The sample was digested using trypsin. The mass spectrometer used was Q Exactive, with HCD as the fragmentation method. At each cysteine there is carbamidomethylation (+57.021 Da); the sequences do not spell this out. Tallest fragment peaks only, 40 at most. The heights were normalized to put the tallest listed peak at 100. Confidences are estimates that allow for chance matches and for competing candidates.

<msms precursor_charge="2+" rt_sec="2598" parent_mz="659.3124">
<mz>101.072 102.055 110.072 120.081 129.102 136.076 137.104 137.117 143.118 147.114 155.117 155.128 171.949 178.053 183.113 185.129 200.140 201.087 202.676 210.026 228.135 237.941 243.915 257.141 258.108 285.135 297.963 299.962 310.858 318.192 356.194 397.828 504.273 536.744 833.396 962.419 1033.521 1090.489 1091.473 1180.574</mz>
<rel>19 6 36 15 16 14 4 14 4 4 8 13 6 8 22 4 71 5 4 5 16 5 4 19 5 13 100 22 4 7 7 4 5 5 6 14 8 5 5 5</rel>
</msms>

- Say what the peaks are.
  155.128 = y1 +K[+8.0142]; 318.192 = y2 +Y; 504.273 = y3 +W; 833.396 = y6 +AEE; 1090.489 = y8 +QE; 228.135 = b2 +NL; 356.194 = b3 +Q; 137.117 = y1-H2O; 536.744 = y8-H2O^2+; 200.140 = a2; 101.072 = immonium Q; 102.055 = immonium E; 136.076 = immonium Y

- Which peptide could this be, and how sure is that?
  NLQEAEEWYK[+8.0142], probability 90%

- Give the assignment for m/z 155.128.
  Assignment for m/z 155.128: y1, i.e. the last residue (K), charge 1+.